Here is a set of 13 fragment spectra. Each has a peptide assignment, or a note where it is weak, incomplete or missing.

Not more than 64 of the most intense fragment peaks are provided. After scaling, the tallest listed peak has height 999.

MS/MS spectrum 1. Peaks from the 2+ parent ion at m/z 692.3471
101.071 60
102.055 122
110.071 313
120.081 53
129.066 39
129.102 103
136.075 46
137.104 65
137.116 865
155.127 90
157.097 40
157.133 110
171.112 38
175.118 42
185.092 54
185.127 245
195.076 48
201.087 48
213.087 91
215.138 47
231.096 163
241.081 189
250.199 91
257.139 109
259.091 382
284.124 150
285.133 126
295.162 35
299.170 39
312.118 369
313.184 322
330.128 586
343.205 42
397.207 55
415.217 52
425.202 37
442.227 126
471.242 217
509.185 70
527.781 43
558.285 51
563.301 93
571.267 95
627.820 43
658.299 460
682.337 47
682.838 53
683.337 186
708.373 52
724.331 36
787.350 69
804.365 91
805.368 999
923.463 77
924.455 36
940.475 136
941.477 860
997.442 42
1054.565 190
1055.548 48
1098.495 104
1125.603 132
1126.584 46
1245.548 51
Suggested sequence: EEAIK[Label:13C(6)15N(2)]FSEEQR[Label:13C(6)15N(4)] - high
PTMs: a heavy SILAC label on K5 and a heavy SILAC label on R11
Source protein: X-ray repair cross-complementing protein 5 (XRCC5, P13010)
Fragment ions:
185.127,y1+
313.184,y2+
442.227,y3+
571.267,y4+
658.299,y5+
805.368,y6+
941.477,y7+
471.242,y7++
1054.565,y8+
527.781,y8++
1125.603,y9+
563.301,y9++
627.820,y10++
259.091,b2+
330.128,b3+
787.350,y6-H2O+
923.463,y7-H2O+
241.081,b2-H2O+
312.118,b3-H2O+
425.202,b4-H2O+
708.373,b6-H2O+
924.455,b8-H2O+
102.055,a1+
231.096,a2+
683.337,precursor-H2O++
201.087,int(EA)
250.199,int(IK[Label:13C(6)15N(2)])
101.071,imm Q
120.081,imm F

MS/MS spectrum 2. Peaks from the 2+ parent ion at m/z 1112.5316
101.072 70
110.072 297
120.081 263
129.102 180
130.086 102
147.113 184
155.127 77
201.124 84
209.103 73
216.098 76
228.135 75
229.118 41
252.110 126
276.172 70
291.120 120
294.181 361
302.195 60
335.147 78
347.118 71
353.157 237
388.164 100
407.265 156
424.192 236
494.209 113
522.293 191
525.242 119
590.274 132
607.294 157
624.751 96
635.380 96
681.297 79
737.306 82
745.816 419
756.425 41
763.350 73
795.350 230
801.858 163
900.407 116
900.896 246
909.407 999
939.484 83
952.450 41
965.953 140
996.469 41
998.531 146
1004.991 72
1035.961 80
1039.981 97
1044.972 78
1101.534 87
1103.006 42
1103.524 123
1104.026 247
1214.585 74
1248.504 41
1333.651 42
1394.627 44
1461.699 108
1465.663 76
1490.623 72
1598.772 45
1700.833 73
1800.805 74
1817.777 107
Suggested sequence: NTHATTHNAYDLEVIDIFK plus a sodium ion in place of a proton (+21.982 Da), site not determined - fairly high
Source protein: Poly [ADP-ribose] polymerase 1 (PARP1, P09874)
Fragment ions:
147.113,y1+
294.181,y2+
407.265,y3+
522.293,y4+
635.380,y5+
1598.772,y13+
1004.991,y17++
216.098,b2+
353.157,b3+
424.192,b4+
525.242,b5+
763.350,b7+
1248.504,b11+
624.751,b11++
681.297,b12++
1490.623,b13+
745.816,b13++
795.350,b14++
909.407,b16++
965.953,b17++
129.102,y1-H2O+
130.086,y1-NH3+
276.172,y2-H2O+
996.469,y17-NH3++
335.147,b3-H2O+
737.306,b13-NH3++
900.407,b16-H2O++
900.896,b16-NH3++
1103.524,precursor-H2O++
1104.026,precursor-NH3++
201.124,int(EV-CO)
209.103,int(HA)
229.118,int(EV)
252.110,int(HN)
110.072,imm H
120.081,imm F

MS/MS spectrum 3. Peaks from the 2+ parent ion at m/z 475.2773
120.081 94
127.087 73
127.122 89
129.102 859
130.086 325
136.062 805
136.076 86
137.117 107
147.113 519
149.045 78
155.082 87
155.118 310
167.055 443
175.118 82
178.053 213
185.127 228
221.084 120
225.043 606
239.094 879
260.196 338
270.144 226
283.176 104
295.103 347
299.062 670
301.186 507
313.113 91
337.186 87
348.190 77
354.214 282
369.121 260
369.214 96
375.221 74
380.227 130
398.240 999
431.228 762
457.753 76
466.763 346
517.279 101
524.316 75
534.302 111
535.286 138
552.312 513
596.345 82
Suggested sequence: [Delta:H(2)C(2)]-KGAAPTPPGK - fairly high
PTMs: an acetaldehyde adduct on the N-terminus
Source protein: Treacle protein (TCOF1, Q13428)
Fragment ions:
147.113,y1+
301.186,y3+
398.240,y4+
596.345,y6+
155.118,b1+
283.176,b3+
354.214,b4+
552.312,b6+
129.102,y1-H2O+
130.086,y1-NH3+
380.227,y4-H2O+
337.186,b4-NH3+
534.302,b6-H2O+
535.286,b6-NH3+
127.122,a1+
524.316,a6+
466.763,precursor-NH3++
270.144,int(APT)

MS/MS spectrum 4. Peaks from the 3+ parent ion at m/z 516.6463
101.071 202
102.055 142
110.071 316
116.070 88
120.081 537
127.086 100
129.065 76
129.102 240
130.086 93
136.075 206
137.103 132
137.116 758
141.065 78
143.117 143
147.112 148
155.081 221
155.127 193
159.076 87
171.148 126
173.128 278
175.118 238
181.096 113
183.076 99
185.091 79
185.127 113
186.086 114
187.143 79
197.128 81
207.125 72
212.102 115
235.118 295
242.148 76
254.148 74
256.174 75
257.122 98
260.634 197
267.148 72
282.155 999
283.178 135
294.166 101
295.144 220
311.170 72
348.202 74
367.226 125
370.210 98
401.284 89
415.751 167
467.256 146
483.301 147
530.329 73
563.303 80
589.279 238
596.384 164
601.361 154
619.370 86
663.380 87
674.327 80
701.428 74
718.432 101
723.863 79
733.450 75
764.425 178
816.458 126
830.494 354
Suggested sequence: K[Label:13C(6)15N(2)]SALGPGVPHIINTK[Label:13C(6)15N(2)] - high
PTMs: a heavy SILAC label on K1 and a heavy SILAC label on K15
Source protein: DNA-directed RNA polymerase I subunit RPA49 (POLR1E, Q9GZS1)
Fragment ions:
155.127,y1+
256.174,y2+
483.301,y4+
596.384,y5+
733.450,y6+
367.226,y6++
830.494,y7+
415.751,y7++
619.370,b7+
718.432,b8+
137.116,y1-H2O+
110.071,imm H

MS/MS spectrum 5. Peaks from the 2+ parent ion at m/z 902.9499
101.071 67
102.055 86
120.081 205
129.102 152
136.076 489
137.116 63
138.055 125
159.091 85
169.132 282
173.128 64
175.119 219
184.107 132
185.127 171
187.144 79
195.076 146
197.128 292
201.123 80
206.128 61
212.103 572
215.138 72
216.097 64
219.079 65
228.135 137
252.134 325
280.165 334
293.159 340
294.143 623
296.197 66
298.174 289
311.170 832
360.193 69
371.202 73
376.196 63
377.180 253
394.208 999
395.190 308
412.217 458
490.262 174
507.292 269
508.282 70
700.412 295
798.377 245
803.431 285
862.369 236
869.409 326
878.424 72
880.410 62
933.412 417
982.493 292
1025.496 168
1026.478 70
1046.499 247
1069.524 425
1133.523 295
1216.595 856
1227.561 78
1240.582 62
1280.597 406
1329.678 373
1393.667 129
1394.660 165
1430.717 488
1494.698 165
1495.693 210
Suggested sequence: NPVTIFSLATNEM[Oxidation]WR[Label:13C(6)15N(4)] - high
PTMs: oxidation on M13 and a heavy SILAC label on R15
Source protein: Single-stranded DNA-binding protein, mitochondrial (SSBP1, Q04837)
Fragment ions:
185.127,y1+
371.202,y2+
862.369,y6+
933.412,y7+
1046.499,y8+
1133.523,y9+
1280.597,y10+
1393.667,y11+
212.103,b2+
311.170,b3+
412.217,b4+
798.377,y6-CH4SO+
869.409,y7-CH4SO+
982.493,y8-CH4SO+
1069.524,y9-CH4SO+
1216.595,y10-CH4SO+
1329.678,y11-CH4SO+
1430.717,y12-CH4SO+
195.076,b2-NH3+
293.159,b3-H2O+
294.143,b3-NH3+
394.208,b4-H2O+
395.190,b4-NH3+
507.292,b5-H2O+
508.282,b5-NH3+
184.107,a2+
169.132,int(PV-CO)
173.128,int(VT-CO)
187.144,int(TI-CO)
197.128,int(PV)
201.123,int(VT)
215.138,int(TI)
216.097,int(TN)
280.165,int(PVT-H2O)
298.174,int(PVT)
102.055,imm E
120.081,imm F
159.091,imm W
1394.660,y11+ 13C

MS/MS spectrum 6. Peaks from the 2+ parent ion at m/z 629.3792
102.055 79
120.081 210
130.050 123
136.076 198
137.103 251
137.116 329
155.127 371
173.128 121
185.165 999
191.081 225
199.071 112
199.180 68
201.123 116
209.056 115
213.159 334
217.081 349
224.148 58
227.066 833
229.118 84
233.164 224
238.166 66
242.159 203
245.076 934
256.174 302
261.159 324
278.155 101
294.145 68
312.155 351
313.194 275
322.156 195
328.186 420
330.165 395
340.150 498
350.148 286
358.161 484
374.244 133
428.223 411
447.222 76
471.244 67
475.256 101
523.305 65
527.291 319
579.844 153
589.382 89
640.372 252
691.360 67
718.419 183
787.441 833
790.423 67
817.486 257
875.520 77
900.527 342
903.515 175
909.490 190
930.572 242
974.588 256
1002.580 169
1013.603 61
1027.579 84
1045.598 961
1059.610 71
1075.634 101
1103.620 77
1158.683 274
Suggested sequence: VIDLKSE[Carbamidomethyl]LKR - very low / VIDLK[Carbamidomethyl]SELKR - very low / VIDLKSELK[Carbamidomethyl]R - very low
The peaks do not settle the modification site.
Fragment ions, taking the likeliest candidate:
817.486,y6+
930.572,y7+
1045.598,y8+
523.305,y8++
1158.683,y9+
579.844,y9++
213.159,b2+
328.186,b3+
1027.579,y8-H2O+
185.165,a2+

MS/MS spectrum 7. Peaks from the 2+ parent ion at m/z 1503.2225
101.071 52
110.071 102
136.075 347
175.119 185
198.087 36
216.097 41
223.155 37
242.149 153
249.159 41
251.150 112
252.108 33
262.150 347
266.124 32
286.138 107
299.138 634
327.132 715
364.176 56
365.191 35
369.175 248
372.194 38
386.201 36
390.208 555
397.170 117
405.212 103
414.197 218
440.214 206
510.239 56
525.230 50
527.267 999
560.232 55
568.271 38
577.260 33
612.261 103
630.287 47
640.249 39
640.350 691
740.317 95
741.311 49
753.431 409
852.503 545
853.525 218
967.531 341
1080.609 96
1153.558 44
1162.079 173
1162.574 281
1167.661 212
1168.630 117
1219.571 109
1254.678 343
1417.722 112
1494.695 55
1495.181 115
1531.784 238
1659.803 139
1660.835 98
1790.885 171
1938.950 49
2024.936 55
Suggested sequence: YYIQN[Deamidated]GIQSFMQNYSSIDVLLHQSR - high
PTMs: deamidation on N5
Source protein: DNA-dependent protein kinase catalytic subunit (PRKDC, P78527)
Fragment ions:
175.119,y1+
262.150,y2+
390.208,y3+
527.267,y4+
640.350,y5+
753.431,y6+
852.503,y7+
967.531,y8+
1080.609,y9+
1167.661,y10+
1254.678,y11+
1417.722,y12+
1531.784,y13+
1790.885,y15+
1162.079,y20++
1219.571,y21++
327.132,b2+
440.214,b3+
568.271,b4+
740.317,b6+
372.194,y3-H2O+
510.239,y4-NH3+
1153.558,y20-NH3++
299.138,a2+
1494.695,precursor-NH3++
198.087,int(QS-H2O)
216.097,int(QS)
223.155,int(LH-CO)
242.149,int(IQ)
251.150,int(LH)
266.124,int(HQ)
286.138,int(N[Deamidated]GI)
386.201,int(GIQS)
405.212,int(YIQ)
414.197,int(IQN[Deamidated]G)
101.071,imm Q
110.071,imm H
136.075,imm Y
1162.574,y20++ 13C

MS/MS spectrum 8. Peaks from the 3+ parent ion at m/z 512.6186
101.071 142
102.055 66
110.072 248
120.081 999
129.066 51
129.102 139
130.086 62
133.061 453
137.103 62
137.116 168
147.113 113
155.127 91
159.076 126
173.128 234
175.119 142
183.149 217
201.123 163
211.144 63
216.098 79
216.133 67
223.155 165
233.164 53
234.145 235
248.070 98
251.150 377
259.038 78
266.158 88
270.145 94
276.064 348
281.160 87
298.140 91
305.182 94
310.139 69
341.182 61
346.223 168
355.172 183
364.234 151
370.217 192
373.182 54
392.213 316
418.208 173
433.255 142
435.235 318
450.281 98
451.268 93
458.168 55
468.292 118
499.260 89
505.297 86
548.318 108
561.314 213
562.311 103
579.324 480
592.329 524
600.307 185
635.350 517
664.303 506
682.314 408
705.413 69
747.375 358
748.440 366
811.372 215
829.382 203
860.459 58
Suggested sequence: HLLSQPLFTESQK[Label:13C(6)15N(2)] - fairly high
PTMs: a heavy SILAC label on K13
Source protein: ATP-dependent RNA helicase DDX24 (DDX24, Q9GZR7)
Fragment ions:
155.127,y1+
370.217,y3+
499.260,y4+
600.307,y5+
747.375,y6+
860.459,y7+
251.150,b2+
364.234,b3+
451.268,b4+
579.324,b5+
137.116,y1-H2O+
266.158,y2-NH3+
346.223,b3-H2O+
433.255,b4-H2O+
561.314,b5-H2O+
281.160,b5-H2O++
223.155,a2+
101.071,imm Q
102.055,imm E
110.072,imm H
120.081,imm F

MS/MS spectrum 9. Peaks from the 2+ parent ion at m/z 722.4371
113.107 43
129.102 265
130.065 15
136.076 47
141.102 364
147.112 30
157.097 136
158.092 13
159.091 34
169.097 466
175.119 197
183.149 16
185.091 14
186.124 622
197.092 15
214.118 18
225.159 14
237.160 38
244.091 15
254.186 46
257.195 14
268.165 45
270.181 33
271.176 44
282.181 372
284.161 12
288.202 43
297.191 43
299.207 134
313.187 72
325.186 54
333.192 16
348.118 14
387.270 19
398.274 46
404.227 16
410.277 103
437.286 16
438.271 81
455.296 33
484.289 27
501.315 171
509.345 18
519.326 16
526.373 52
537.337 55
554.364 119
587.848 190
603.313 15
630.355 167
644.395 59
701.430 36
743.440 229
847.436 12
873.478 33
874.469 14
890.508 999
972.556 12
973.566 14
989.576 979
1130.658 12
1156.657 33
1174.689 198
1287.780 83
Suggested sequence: GVLK[Carbamidomethyl]VFLENVIR - fairly high
PTMs: carbamidomethylation on K4
Source protein: Histone H4 (H4C1, P62805)
Fragment ions:
175.119,y1+
288.202,y2+
387.270,y3+
501.315,y4+
630.355,y5+
743.440,y6+
890.508,y7+
989.576,y8+
1174.689,y9+
587.848,y9++
1287.780,y10+
644.395,y10++
157.097,b2+
270.181,b3+
455.296,b4+
554.364,b5+
701.430,b6+
158.092,y1-NH3+
271.176,y2-NH3+
484.289,y4-NH3+
873.478,y7-NH3+
972.556,y8-NH3+
437.286,b4-H2O+
438.271,b4-NH3+
537.337,b5-NH3+
129.102,a2+
526.373,a5+
186.124,int(NV-CO)
214.118,int(NV)
244.091,int(EN)
299.207,int(LK[Carbamidomethyl])
398.274,int(VLK[Carbamidomethyl])
973.566,y8-NH3+ 13C

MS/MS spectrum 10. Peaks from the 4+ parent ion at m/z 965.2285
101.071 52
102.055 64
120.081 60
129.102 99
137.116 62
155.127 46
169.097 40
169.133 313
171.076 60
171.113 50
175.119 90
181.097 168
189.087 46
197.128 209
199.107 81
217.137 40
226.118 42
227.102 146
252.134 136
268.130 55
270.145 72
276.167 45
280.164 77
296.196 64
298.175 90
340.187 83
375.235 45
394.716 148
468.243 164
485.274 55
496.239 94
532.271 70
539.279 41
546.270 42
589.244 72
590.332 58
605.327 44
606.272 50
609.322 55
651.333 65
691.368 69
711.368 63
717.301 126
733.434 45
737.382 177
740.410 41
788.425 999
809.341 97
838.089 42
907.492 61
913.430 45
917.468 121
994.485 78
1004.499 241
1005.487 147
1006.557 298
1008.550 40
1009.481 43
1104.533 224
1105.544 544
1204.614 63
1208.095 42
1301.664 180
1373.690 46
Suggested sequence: SSVKT[Phospho]PEPVVPTAPELQPSTSTDQPVTSEPTSQVTR - low / SS[Phospho]VKTPEPVVPTAPELQPSTSTDQPVTSEPTSQVTR - very low / S[Phospho]SVKTPEPVVPTAPELQPSTSTDQPVTSEPTSQVTR - very low
The peaks do not settle the modification site.
Source protein: Mediator of DNA damage checkpoint protein 1 (MDC1, Q14676)
Fragment ions, taking the likeliest candidate:
175.119,y1+
276.167,y2+
375.235,y3+
590.332,y5+
691.368,y6+
788.425,y7+
394.716,y7++
917.468,y8+
1004.499,y9+
1105.544,y10+
1204.614,y11+
1301.664,y12+
651.333,y12++
1009.481,y19++
809.341,b7+
1104.533,b10+
485.274,b5-H3PO4+
711.368,b7-H3PO4+
907.492,b9-H3PO4+
1006.557,b10-H3PO4+
169.097,int(AP)
169.133,int(PV-CO)
171.076,int(ST-H2O)
171.113,int(PT-CO)
181.097,int(PT-H2O)
189.087,int(ST)
197.128,int(PV)
199.107,int(PT)
226.118,int(QP)
227.102,int(PE)
252.134,int(PTA-H2O)
270.145,int(PTA)
280.164,int(VPT-H2O)
296.196,int(PVV)
298.175,int(VPT)
340.187,int(PEL)
468.243,int(PELQ)
496.239,int(PTAPE)
589.244,int(PSTSTD)
609.322,int(PTAPEL)
101.071,imm Q
102.055,imm E

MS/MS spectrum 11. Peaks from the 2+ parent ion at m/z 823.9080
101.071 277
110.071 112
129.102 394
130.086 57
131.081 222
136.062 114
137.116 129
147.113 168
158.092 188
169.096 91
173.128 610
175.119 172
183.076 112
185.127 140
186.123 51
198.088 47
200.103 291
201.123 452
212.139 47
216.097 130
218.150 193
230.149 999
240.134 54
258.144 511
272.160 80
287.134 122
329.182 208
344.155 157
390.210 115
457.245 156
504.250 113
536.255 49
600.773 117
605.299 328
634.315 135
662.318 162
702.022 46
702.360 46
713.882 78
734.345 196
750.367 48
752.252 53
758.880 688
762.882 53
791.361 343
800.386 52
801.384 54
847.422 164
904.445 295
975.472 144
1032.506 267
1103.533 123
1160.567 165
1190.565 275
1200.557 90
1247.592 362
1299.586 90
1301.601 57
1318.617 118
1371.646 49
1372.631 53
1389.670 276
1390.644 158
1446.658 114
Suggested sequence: [Carbamidomethyl]-TVAQSQQLETNSQR - low
Fragment ions:
175.119,y1+
390.210,y3+
504.250,y4+
605.299,y5+
734.345,y6+
847.422,y7+
975.472,y8+
1103.533,y9+
1190.565,y10+
1318.617,y11+
1389.670,y12+
258.144,b2+
329.182,b3+
457.245,b4+
800.386,b7+
158.092,y1-NH3+
1301.601,y11-NH3+
1371.646,y12-H2O+
1372.631,y12-NH3+
240.134,b2-H2O+
131.081,a1+
230.149,a2+
287.134,int(AQS)
344.155,int(QSQ)
101.071,imm Q
801.384,b7+ 13C

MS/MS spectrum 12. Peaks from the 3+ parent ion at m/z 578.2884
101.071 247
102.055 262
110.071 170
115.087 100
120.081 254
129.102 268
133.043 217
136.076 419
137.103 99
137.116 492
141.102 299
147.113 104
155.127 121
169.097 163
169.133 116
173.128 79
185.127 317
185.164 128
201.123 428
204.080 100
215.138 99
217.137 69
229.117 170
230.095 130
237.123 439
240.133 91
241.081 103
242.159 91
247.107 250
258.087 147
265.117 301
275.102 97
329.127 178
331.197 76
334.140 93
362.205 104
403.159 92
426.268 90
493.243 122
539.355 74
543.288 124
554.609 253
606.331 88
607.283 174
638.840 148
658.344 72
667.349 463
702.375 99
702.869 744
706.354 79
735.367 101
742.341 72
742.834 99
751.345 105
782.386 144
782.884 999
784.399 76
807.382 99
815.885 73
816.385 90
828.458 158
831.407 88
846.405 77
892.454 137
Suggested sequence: APC[Carbamidomethyl]AGPSR[Label:13C(6)15N(4)]EEELAAVR[Label:13C(6)15N(4)] - high
PTMs: carbamidomethylation on C3, a heavy SILAC label on R8 and a heavy SILAC label on R16
Source protein: Multiple myeloma tumor-associated protein 2 (MMTAG2, Q9BU76)
Fragment ions:
185.127,y1+
426.268,y4+
539.355,y5+
638.840,y11++
667.349,y12++
702.869,y13++
782.884,y14++
831.407,y15++
554.609,y15+++
169.097,b2+
329.127,b3+
807.382,b8+
658.344,y12-H2O++
141.102,a2+
102.055,imm E
133.043,imm C(cam)

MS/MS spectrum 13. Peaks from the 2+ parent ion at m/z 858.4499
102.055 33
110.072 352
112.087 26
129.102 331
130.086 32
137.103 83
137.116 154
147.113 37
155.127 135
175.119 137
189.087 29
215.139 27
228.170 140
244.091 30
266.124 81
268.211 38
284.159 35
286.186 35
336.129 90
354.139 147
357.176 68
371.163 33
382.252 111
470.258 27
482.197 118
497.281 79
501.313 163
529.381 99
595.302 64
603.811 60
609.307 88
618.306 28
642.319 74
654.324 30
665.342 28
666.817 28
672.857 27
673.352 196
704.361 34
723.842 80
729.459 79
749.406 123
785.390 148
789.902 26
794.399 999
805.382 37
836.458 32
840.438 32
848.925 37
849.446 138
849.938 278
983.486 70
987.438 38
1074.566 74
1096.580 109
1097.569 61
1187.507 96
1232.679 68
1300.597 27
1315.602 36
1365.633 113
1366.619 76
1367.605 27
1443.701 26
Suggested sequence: [Carbamidomethyl]-VVDRDSEEAEIIRK - low / VVD[Carbamidomethyl]RDSEEAEIIRK - very low
The peaks do not settle the modification site.
Fragment ions, taking the likeliest candidate:
147.113,y1+
529.381,y4+
729.459,y6+
1074.566,y9+
595.302,y10++
673.352,y11++
642.319,b5+
987.438,b8+
1187.507,b10+
1300.597,b11+
785.390,b13++
130.086,y1-NH3+
286.186,y2-NH3+
1443.701,y12-NH3+
129.102,a1+
228.170,a2+
849.446,precursor-H2O++
849.938,precursor-NH3++
102.055,imm E
112.087,imm R-NH3

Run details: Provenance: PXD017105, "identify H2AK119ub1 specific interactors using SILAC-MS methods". Species: Homo sapiens. The sample: strain: HEK293T; material: nuclear extract pull-down; extract: mononucleosome pull-down, in-gel digest; bait: H2AK119ub1 mononucleosome and unmodified H2A mononucleosome mixed. The protease used was trypsin. Acquired on Q Exactive with HCD.